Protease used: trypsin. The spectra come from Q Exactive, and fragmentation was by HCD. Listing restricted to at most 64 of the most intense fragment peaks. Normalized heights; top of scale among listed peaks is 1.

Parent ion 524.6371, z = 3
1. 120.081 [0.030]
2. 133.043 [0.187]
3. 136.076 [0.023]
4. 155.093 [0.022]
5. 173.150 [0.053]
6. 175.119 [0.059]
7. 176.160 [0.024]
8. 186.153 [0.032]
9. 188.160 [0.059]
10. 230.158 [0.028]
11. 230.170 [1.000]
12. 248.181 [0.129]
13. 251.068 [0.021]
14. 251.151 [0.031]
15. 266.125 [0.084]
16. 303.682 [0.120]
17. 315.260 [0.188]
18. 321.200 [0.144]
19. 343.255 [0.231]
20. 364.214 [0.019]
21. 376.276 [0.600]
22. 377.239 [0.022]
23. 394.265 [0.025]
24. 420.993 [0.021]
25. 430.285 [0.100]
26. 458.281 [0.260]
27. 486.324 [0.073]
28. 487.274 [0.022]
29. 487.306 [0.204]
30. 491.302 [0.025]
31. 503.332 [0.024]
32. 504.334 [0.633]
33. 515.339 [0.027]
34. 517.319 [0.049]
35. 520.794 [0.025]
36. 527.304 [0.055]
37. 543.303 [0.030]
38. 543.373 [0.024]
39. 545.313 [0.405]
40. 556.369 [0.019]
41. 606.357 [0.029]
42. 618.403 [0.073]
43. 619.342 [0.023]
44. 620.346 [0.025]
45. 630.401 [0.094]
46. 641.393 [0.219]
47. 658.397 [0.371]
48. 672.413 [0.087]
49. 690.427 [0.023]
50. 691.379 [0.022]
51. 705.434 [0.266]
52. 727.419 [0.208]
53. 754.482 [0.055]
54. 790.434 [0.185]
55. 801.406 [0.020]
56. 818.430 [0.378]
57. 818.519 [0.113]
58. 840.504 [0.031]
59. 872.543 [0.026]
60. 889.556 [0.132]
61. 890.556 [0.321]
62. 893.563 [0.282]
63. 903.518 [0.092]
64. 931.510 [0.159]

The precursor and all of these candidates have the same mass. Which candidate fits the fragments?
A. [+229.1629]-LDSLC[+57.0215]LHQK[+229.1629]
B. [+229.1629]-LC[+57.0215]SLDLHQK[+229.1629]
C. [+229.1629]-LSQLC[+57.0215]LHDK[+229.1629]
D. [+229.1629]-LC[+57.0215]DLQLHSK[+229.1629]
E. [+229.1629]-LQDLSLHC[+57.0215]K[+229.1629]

Best fit: A
b and y ions that find a matching peak: 11 for A, 8 for B, 4 for C, 2 for D and 2 for E.

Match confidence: secure
Peak labels:
mz,ion
230.170,tag ion
504.334,y2
376.276,y1
545.313,b3
818.430,b5
658.397,b4
458.281,b2
343.255,b1
641.393,y3
487.306,y2-17
315.260,a1
133.043,Imm-C(cam)
790.434,a5
931.510,b6
321.200,y3^2
430.285,a2
630.401,a4
903.518,a6
266.125,int(HQ)
486.324,y2-18
754.482,y4
527.304,b3-18
517.319,a3
251.151,int(LH)